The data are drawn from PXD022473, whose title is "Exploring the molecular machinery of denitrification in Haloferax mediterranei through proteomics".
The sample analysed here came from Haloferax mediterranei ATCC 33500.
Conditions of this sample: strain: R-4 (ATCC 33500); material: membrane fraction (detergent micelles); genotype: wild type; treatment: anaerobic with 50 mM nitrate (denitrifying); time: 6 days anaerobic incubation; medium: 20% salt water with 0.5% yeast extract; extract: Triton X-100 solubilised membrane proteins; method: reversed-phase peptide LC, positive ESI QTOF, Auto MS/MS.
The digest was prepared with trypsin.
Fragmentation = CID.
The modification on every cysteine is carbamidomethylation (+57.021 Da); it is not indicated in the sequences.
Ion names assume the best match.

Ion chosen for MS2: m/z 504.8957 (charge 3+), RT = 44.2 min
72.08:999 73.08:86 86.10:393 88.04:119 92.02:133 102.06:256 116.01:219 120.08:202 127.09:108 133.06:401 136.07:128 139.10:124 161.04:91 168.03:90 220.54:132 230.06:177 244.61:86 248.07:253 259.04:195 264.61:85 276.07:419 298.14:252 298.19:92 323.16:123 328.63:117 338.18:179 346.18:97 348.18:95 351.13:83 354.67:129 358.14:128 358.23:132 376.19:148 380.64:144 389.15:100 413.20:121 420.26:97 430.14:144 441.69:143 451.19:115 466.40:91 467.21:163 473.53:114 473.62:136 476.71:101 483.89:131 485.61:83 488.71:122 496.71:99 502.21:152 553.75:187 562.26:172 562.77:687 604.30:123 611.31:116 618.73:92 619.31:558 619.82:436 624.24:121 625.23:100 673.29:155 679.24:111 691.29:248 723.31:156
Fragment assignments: no assignments
Suggested sequence: no reliable match
Precursor neutral mass: 1511.665 Da